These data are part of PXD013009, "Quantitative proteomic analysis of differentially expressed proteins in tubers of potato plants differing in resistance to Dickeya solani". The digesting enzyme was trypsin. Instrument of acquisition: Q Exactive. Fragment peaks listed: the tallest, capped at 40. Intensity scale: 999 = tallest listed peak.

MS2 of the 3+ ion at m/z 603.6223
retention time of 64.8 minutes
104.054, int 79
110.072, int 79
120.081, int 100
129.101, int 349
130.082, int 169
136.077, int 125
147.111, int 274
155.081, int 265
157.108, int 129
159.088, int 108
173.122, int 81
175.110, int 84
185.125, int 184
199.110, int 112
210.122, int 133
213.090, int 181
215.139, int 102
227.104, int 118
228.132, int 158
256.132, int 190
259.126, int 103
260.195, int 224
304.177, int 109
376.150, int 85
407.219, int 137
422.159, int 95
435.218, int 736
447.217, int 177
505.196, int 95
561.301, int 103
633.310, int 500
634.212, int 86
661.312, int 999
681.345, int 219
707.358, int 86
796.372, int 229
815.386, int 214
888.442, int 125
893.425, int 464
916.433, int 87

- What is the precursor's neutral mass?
  From (m/z − 1.00728) × 3 we get 1807.845 Da.

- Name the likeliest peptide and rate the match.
  RFMPEPGTPDYEELK (high, 99%)

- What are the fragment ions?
  b5 661.312
b3 435.218
y7 893.425
y1-H2O 129.101
y1 147.111
internal PG 155.081
y6 796.372
y2 260.195
y5 681.345
b7 815.386
y7++ 447.217
a3 407.219
a8 888.442
Imm-Y 136.077
internal PE 227.104
b2 304.177
Imm-F 120.081
internal PDYE 505.196
internal YEE 422.159
b8 916.433
internal PDY 376.150
Imm-M 104.054